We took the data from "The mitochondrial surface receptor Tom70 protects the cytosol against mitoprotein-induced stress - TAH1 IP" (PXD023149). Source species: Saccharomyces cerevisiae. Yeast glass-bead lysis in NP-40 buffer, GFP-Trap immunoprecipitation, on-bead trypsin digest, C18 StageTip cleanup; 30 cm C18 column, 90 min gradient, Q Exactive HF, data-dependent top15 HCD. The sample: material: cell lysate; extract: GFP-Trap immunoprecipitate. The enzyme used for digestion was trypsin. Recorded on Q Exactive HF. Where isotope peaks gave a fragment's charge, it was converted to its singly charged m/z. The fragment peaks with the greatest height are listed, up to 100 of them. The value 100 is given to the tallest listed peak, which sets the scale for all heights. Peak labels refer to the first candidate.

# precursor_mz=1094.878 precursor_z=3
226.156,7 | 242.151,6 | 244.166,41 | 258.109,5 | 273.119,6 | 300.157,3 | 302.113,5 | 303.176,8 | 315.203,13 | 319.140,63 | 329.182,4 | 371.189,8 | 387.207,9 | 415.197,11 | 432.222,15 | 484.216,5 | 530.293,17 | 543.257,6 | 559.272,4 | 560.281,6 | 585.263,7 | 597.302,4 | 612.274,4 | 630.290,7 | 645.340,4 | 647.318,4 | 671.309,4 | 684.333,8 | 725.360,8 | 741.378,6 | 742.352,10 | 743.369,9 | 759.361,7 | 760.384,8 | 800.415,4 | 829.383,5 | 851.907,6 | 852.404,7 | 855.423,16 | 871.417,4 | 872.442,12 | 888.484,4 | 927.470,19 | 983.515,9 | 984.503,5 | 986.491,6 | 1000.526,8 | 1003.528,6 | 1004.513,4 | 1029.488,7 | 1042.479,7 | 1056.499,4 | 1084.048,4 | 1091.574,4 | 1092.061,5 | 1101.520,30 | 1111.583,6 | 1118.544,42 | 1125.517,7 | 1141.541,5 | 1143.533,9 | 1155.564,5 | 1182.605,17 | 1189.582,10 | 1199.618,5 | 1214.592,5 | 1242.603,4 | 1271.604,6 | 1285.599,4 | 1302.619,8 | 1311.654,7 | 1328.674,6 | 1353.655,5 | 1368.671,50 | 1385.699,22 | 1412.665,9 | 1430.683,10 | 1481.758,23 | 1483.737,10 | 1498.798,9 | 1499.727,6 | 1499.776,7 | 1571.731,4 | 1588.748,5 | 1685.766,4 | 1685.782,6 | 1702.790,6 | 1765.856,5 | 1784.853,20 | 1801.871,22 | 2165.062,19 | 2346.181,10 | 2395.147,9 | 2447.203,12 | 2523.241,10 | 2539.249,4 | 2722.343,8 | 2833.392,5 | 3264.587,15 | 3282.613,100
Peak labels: -
Likeliest peptide: none found